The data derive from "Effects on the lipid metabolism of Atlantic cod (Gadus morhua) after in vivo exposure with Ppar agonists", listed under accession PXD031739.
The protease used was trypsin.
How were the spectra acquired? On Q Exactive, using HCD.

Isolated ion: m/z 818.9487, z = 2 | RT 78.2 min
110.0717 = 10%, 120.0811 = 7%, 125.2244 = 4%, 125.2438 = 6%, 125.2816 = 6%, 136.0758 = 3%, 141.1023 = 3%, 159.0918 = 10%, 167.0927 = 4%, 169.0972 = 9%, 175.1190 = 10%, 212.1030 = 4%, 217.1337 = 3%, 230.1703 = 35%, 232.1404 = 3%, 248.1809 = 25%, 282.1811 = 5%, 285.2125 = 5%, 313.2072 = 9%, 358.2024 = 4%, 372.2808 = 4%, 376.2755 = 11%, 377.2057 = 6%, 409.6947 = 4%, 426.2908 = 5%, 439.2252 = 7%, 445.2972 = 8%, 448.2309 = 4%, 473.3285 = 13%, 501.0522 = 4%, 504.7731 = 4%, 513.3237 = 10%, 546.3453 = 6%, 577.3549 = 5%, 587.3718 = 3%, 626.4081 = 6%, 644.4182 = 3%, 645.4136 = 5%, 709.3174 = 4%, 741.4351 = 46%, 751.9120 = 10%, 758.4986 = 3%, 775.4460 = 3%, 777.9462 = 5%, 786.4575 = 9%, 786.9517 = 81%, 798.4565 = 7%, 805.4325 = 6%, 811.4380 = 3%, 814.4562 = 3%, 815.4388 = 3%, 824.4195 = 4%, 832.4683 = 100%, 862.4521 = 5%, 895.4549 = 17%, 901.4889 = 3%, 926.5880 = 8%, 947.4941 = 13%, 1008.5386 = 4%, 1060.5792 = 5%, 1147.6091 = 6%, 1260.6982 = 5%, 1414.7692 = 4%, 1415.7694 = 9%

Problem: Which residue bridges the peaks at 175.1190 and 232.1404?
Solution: Here the gap is 57.0214, a match for glycine (G) with its residue mass of 57.0215.

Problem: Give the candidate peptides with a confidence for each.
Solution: [TMT6plex]-M[Oxidation]LSLN[Deamidated]GPFSIVGR (0.99)

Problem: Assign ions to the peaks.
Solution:
| m/z | ion |
|---|---|
| 120.08 | imm F |
| 175.12 | y1 |
| 230.17 | tag ion |
| 232.14 | y2 |
| 377.21 | b1 |
| 426.29 | b2-CH4SO |
| 513.32 | b3-CH4SO |
| 626.41 | b4-CH4SO |
| 741.44 | b5-CH4SO |
| 775.45 | y7 |
| 786.95 | precursor-CH4SO^2 |
| 798.46 | b6-CH4SO |
| 805.43 | b5 |
| 814.46 | y8-H2O |
| 815.44 | y8-NH3 |
| 832.47 | y8 |
| 862.45 | b6 |
| 947.49 | y9 |
| 1060.58 | y10 |
| 1147.61 | y11 |
| 1260.70 | y12 |